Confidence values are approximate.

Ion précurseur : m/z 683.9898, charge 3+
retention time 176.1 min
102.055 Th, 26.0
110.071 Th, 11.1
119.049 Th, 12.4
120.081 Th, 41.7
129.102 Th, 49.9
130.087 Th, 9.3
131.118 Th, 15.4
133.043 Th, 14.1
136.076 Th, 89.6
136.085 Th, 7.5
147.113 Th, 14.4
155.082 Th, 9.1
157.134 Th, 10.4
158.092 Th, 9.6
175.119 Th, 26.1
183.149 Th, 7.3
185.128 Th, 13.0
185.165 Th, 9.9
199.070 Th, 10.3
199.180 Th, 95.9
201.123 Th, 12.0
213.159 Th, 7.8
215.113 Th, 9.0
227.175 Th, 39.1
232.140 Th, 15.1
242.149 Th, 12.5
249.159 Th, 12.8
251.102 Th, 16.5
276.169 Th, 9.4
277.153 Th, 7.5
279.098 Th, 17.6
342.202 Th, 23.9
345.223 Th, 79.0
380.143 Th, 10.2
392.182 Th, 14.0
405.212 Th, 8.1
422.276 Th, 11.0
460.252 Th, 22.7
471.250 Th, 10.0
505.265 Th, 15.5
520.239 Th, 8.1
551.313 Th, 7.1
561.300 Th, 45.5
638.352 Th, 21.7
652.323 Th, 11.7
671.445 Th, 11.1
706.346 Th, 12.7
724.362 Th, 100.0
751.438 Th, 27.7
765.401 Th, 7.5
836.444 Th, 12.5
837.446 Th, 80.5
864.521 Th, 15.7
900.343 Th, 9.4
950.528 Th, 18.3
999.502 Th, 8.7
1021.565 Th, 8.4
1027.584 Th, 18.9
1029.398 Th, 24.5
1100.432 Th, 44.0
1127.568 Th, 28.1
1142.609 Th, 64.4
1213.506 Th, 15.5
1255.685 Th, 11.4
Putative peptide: KFEDYGC[+57.0215]EAIIYTDIGR 99%
Monoisotopic mass: 2048.9513 Da | Precursor error: -1.8 ppm | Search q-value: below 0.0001 | Protein: 1-(5-phosphoribosyl)-5-[(5-phosphoribosylamino)methylideneamino] imidazole-4-carboxamide isomerase (hisA, Q7WDY0) | Location: 156-172 | Organism: Bordetella bronchiseptica | Measured neutral mass: 2048.948 Da | Order not shown by the fragments: K1-F2, Y5-E8
Ion assignments:
- 102.06: immonium E
- 120.08: immonium F
- 133.04: immonium C(cam)
- 136.08: immonium Y
- 157.13: AI-CO internal
- 158.09: y(1)-NH3
- 175.12: y(1)
- 185.13: AI internal
- 215.11: y(2)-NH3
- 232.14: y(2)
- 249.16: IY-CO internal
- 251.10: DY-CO internal
- 276.17: b(2)
- 277.15: IY internal
- 279.10: DY internal
- 345.22: y(3)
- 380.14: YTD internal
- 405.21: b(3)
- 460.25: y(4)
- 520.24: b(4)
- 561.30: y(5)
- 706.35: y(6)-H2O
- 724.36: y(6)
- 837.45: y(7)
- 950.53: y(8)
- 1021.57: y(9)
- 1029.40: b(8)
- 1100.43: b(9)
- 1213.51: b(10)
Probably mixed in: IIDYIISEFKK/2 at m/z 684.89, with y(1) 147.11, b(2) 227.18, b(3) 342.20, y(3) 422.28, b(4) 505.27, y(4) 551.31, y(5) 638.35, y(6) 751.44, y(7) 864.52, y(8) 1027.58, y(9) 1142.61, y(10) 1255.69

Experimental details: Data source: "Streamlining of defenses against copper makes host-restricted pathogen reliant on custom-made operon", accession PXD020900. In terms of species, the sample is from Bordetella bronchiseptica. Sample details: material: cells; medium: Stainer-Scholte medium. The peptides result from digestion with trypsin. Note that the instrument was Q Exactive.